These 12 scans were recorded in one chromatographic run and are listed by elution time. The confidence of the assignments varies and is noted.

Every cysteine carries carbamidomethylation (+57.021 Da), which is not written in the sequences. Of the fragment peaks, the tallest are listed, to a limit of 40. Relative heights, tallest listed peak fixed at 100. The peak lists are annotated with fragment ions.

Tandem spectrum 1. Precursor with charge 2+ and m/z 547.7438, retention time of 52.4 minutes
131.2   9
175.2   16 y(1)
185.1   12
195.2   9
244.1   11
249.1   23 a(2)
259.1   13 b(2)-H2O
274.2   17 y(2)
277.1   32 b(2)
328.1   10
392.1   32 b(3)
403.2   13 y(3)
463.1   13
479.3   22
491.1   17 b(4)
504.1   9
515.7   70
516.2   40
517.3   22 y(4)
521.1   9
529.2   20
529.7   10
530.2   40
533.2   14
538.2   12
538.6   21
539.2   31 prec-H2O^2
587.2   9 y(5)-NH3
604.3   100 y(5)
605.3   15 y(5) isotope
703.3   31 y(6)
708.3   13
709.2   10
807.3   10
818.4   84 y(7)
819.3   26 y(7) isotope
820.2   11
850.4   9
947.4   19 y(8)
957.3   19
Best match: M(+15.99)EDVSNEVR
Estimated confidence: 99%
Runners-up: none in contention
Precursor mass error: +1.9 ppm; Protein's organism: Mus musculus; Observed mass: 1093.473 Da

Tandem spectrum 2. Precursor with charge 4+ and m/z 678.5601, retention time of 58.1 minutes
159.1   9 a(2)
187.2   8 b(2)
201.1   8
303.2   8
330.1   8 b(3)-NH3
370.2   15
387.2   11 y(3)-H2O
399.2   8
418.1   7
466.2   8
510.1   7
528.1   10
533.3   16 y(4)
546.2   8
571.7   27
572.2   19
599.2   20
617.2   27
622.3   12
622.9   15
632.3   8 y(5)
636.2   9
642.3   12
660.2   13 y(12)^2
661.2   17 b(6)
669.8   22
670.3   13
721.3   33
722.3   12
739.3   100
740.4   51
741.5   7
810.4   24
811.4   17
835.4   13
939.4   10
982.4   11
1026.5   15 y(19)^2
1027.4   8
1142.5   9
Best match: SVCEQGTSTAEQNSGKQDATVQTER
Estimated confidence: 90%
Runners-up: none in contention
Precursor mass error: +0.5 ppm; Observed mass: 2710.211 Da

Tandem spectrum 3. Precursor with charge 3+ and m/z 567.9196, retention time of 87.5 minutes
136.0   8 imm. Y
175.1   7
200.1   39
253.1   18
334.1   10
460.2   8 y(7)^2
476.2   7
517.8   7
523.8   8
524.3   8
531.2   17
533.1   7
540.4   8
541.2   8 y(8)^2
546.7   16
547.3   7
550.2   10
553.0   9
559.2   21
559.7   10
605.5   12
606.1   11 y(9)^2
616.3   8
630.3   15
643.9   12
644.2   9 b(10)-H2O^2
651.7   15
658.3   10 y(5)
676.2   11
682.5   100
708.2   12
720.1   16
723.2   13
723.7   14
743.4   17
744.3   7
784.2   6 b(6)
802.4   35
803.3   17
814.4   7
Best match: SPM(+15.99)CEYM(+15.99)INFIHK
Estimated confidence: 90%
Runners-up: none in contention
Precursor mass error: +0.5 ppm; Observed mass: 1700.737 Da

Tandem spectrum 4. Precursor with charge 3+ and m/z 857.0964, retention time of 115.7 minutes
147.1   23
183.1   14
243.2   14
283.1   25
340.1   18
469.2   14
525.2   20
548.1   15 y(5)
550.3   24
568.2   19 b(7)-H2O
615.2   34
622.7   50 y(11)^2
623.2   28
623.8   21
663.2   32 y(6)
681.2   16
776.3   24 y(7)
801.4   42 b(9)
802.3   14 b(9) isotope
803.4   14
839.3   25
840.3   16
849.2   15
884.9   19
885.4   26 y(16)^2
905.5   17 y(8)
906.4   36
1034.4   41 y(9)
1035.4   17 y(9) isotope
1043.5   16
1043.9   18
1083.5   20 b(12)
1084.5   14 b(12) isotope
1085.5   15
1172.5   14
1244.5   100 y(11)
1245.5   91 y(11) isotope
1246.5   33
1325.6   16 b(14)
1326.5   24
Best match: LVGAASSSQPGQIEPLEELDTNSAR
Estimated confidence: 90%
Runners-up: none in contention
Precursor mass error: +0.2 ppm; Protein's organism: Mus musculus; Observed mass: 2568.267 Da

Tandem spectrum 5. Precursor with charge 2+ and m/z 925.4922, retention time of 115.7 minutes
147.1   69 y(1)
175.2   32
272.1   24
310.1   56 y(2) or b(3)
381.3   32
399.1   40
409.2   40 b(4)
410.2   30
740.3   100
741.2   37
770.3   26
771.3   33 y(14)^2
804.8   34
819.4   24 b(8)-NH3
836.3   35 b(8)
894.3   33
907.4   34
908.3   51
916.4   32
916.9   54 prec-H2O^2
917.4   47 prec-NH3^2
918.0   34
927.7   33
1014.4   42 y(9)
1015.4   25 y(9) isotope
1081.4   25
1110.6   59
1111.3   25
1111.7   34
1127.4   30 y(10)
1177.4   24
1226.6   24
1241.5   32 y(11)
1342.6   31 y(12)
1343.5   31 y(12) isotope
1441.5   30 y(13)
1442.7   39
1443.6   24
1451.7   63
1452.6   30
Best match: VPLVVTNLGM(+15.99)SDQLGYK
Estimated confidence: 90%
Runners-up: none in contention
Precursor mass error: +2.3 ppm; Protein's organism: Mus musculus; Observed mass: 1848.970 Da

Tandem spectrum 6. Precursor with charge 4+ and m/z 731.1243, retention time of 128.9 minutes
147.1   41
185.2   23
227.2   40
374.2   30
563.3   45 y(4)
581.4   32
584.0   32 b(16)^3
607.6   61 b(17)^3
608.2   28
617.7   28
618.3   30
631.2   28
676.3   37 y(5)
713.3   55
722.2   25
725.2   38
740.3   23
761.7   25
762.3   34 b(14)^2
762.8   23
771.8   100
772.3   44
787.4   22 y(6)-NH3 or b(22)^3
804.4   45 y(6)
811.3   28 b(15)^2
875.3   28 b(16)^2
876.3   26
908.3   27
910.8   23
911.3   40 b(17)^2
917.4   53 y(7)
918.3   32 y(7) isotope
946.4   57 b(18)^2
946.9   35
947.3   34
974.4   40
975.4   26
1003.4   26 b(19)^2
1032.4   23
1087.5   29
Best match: THLLSAAQGHM(+15.99)DEDVQAALLQIIQM(+15.99)R
Estimated confidence: 90%
Runners-up: none in contention
Precursor mass error: +5.0 ppm; Protein's organism: Mus musculus; Observed mass: 2920.468 Da

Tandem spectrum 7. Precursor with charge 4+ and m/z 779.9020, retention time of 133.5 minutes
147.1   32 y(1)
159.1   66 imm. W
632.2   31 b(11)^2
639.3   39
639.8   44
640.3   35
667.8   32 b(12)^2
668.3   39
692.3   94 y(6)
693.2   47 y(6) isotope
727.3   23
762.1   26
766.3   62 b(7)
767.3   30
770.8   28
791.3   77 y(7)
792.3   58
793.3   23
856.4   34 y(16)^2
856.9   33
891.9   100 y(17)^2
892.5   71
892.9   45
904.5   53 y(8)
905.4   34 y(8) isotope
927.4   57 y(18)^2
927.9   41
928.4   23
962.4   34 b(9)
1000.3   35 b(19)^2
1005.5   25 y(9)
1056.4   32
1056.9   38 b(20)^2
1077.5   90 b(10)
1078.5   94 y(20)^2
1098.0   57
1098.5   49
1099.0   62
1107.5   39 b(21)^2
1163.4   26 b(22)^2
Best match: GITLHDEPVDWAAAGDHVNLTLVGM(+15.99)DIIK
Estimated confidence: 99%
Runners-up: none in contention
Precursor mass error: +4.5 ppm; Protein's organism: Mus musculus; Observed mass: 3115.579 Da

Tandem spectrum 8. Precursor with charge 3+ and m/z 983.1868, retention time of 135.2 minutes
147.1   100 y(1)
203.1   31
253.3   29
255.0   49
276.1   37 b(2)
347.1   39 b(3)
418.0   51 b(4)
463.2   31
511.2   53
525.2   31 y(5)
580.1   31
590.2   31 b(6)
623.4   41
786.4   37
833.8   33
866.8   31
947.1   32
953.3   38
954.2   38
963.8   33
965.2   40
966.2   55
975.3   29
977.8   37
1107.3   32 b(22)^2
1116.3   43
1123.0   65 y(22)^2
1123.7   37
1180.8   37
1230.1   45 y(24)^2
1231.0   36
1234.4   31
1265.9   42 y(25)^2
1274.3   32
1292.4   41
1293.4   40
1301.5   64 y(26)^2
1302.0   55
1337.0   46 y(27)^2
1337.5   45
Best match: M(+15.99)QAAATLTEVANGIESLGVKPDLPPPPSK
Estimated confidence: 90%
Runners-up: none in contention
Precursor mass error: +0.5 ppm; Protein's organism: Mus musculus; Observed mass: 2946.539 Da

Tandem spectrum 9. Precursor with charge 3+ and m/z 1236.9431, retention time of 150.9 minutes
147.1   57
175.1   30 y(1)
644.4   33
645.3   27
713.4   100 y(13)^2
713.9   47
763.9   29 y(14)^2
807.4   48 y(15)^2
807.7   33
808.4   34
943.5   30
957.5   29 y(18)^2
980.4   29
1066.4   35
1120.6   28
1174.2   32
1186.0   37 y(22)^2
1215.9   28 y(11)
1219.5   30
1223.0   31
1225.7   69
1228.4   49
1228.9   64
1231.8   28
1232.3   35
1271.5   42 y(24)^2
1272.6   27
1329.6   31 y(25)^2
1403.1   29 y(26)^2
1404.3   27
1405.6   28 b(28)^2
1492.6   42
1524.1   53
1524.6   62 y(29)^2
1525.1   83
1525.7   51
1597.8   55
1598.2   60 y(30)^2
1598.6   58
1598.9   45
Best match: GNTELFGGEM(+15.99)DGDNETLSIVSTPLASASLLDINRR
Estimated confidence: 90%
Runners-up: none in contention
Precursor mass error: +3.4 ppm; Protein's organism: Mus musculus; Observed mass: 3707.807 Da

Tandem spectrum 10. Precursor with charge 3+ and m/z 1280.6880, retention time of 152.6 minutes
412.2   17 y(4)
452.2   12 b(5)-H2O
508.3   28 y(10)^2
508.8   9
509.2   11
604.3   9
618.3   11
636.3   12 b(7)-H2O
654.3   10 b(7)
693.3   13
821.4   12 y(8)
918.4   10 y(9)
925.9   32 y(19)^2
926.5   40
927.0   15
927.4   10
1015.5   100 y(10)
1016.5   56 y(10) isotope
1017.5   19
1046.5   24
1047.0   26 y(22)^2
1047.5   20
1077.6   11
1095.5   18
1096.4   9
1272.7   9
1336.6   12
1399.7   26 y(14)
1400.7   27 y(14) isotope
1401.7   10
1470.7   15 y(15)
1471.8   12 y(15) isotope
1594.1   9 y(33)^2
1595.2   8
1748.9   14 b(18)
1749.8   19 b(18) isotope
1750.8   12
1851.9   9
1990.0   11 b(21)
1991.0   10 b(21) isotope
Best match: TASLPAIPNPFPELTGAAPGSPPSVAPSSLPPPPSQPPAK
Estimated confidence: 60%
Runners-up: something else, probability 40%
Observed mass: 3839.042 Da

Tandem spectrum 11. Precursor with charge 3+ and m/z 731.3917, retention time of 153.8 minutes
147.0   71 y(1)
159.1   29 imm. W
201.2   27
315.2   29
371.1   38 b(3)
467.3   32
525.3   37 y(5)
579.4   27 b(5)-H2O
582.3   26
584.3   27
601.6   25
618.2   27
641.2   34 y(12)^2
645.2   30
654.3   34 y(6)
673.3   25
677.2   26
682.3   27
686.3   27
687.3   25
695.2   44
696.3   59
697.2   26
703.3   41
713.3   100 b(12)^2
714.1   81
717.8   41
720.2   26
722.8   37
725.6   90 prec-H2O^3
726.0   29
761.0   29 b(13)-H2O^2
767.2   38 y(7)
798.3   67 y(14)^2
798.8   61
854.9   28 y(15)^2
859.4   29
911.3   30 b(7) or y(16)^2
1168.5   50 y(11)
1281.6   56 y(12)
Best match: QELLLWQIGCALLEHGSPK
Estimated confidence: 99%
Runners-up: none in contention
Precursor mass error: +3.3 ppm; Protein's organism: Mus musculus; Observed mass: 2191.153 Da

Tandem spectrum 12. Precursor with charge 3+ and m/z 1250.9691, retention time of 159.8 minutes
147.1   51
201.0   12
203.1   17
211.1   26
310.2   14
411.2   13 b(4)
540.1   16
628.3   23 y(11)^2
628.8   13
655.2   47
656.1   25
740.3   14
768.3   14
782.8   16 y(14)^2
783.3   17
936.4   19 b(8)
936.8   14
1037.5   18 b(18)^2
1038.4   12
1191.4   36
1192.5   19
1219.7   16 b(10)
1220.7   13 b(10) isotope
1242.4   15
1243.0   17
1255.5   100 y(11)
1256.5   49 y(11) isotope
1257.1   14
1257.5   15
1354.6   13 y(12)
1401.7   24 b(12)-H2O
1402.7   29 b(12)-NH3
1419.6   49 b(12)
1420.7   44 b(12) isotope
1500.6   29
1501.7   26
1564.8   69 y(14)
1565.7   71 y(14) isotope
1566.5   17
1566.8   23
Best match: ELAPQFHIPWSIPLEAEDIPIVPTTSGTM(+15.99)M(+15.99)ELR
Estimated confidence: 90%
Runners-up: none in contention
Precursor mass error: +4.5 ppm; Protein's organism: Mus musculus; Observed mass: 3749.885 Da

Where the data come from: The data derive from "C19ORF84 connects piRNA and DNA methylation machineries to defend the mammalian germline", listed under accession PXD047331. Source organism: Mus musculus. Protease: trypsin. Spectra were acquired by HCD fragmentation; the instrument was Orbitrap Fusion Lumos. Expect fragment mass errors of up to 0.5 m/z.